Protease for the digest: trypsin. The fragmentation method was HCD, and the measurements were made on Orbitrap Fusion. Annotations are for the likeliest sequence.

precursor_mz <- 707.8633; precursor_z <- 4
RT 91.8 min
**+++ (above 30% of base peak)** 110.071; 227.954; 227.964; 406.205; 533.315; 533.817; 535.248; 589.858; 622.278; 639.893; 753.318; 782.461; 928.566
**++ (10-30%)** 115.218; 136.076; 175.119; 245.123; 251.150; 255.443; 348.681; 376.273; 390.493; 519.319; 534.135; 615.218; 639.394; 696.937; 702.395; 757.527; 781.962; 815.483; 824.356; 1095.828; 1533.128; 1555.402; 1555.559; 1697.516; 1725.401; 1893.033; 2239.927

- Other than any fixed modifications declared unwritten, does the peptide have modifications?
  Yes, list a TMT 6/10/11-plex tag on the N-terminus.

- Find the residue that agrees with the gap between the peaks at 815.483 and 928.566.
  With a residue mass of 113.084, leucine or isoleucine (L/I) matches the gap of 113.083.

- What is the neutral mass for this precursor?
  Computed: 2827.424 Da. Method: (m/z − 1.00728) × 4.

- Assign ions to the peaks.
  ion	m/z
imm H	110.071
y1	175.119
y2-NH3	245.123
internal LH	251.150
y4	406.205
b8 2+	533.315
b8 2+ iso1	533.817
y5	535.248
b9 2+	589.858
y6	622.278
b10 2+	639.394
b5	702.395
y7	753.318
b13 2+	781.962
b6	815.483
y8	824.356
b7	928.566

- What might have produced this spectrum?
  [TMT6plex]-QSAVSILHLVIGDVNDNAMSEGSSR
Estimated probability: 99%

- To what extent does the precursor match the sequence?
  The theoretical m/z is 707.8657, which gives an error of -3.4 ppm.

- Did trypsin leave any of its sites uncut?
  None present.

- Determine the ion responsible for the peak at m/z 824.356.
  At m/z 824.356: y8, corresponding to the last 8 residues (AMSEGSSR), charge 1+.